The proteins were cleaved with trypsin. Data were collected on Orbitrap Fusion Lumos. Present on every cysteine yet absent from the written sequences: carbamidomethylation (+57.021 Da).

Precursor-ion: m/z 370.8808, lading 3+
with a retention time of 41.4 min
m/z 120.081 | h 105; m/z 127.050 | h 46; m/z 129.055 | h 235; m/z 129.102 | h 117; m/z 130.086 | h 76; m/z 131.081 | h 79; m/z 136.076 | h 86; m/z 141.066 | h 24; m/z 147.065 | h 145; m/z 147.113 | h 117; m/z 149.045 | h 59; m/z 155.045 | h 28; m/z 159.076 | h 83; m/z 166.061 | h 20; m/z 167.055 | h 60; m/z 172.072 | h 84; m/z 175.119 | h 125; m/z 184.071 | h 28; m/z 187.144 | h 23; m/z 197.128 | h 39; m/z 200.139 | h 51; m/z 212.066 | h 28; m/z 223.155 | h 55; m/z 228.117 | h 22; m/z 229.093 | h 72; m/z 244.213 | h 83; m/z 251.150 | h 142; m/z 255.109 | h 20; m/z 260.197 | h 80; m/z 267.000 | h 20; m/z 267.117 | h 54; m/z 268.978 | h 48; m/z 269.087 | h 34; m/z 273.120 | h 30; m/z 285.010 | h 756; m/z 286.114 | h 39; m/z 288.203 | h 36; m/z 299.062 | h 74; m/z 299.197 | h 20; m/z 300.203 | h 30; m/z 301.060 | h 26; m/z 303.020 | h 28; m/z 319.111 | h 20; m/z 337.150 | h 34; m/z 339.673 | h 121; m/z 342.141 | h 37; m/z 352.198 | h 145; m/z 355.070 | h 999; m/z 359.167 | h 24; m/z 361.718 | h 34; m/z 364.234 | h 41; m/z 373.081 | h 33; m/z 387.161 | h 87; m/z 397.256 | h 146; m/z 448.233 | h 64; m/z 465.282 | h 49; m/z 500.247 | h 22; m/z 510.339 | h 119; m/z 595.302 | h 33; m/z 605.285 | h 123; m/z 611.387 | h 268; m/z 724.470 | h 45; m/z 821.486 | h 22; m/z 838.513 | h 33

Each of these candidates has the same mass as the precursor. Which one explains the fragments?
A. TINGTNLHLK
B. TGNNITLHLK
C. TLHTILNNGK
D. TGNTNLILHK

Answer: B
b and y ions matched to peaks: 4 for A, 11 for B, 2 for C and 6 for D.

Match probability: 0.99
Ions assigned: {"147.113": "y1", "260.197": "y2", "397.256": "y3", "510.339": "y4", "611.387": "y5", "724.470": "y6", "838.513": "y7", "159.076": "b2", "273.120": "b3", "387.161": "b4", "500.247": "b5", "129.102": "y1-H2O", "130.086": "y1-NH3", "821.486": "y7-NH3", "141.066": "b2-H2O", "255.109": "b3-H2O", "131.081": "a2", "359.167": "a4", "286.114": "int. GNN", "352.198": "int. TLH", "364.234": "int. LHL", "465.282": "int. ITLH"}